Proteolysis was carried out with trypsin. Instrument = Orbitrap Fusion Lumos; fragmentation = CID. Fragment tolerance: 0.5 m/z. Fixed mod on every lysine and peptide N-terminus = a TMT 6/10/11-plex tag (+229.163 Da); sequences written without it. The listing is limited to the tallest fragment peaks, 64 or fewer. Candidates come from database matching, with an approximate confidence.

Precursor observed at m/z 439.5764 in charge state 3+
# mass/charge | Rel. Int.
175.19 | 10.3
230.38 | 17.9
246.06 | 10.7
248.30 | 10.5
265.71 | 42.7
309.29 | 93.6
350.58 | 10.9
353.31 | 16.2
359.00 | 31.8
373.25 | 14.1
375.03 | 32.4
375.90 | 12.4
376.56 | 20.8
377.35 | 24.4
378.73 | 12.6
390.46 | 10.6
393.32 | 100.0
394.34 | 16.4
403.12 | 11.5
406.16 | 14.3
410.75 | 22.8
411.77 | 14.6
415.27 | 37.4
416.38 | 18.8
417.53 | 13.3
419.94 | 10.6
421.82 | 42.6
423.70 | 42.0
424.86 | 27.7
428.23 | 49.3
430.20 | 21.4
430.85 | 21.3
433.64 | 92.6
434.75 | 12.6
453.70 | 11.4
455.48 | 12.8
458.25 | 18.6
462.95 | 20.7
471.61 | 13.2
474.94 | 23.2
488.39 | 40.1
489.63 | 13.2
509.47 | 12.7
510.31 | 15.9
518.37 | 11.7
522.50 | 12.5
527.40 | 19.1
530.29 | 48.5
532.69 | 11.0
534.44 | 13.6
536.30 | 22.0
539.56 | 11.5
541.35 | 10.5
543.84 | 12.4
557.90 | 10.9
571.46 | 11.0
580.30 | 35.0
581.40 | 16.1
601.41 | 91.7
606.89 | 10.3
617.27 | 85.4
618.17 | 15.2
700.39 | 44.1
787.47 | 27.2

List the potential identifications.
EELVSHFAR
Confidence in the match: 99%
Lower-ranked matches: -

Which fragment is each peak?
[(175.19, "y1"), (246.06, "y2"), (393.32, "y3"), (530.29, "y4"), (265.71, "y4(2+)"), (617.27, "y5"), (309.29, "y5(2+)"), (359.00, "y6(2+)"), (415.27, "y7(2+)"), (488.39, "b2"), (601.41, "b3"), (700.39, "b4"), (787.47, "b5"), (462.95, "b6(2+)"), (536.30, "b7(2+)"), (433.64, "prec-H2O(3+)"), (618.17, "y5 M+1")]

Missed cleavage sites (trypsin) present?
No, none.